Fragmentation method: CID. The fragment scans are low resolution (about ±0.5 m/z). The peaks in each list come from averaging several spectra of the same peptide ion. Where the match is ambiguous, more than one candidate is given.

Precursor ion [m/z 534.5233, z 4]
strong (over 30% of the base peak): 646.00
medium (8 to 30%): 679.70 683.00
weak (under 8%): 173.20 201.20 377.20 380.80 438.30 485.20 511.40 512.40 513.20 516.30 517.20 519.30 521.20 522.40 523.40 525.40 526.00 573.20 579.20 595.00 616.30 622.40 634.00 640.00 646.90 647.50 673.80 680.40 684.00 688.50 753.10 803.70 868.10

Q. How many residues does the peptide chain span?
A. Residue count: 20.

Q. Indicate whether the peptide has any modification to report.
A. None.

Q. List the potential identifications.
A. VTAEETSTKPSEDLSSPTKK
Estimated probability: 99%
Next best: none in contention

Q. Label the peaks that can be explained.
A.
380.80 → y7(2+)
579.20 → y16(3+)
646.00 → y18(3+)
201.20 → b2
512.40 → b5-H2O
679.70 → y19(3+) or b13-H2O(2+)

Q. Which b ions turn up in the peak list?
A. b2.

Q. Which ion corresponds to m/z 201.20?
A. m/z 201.20 corresponds to b2, i.e. the first 2 residues (VT), charge 1+.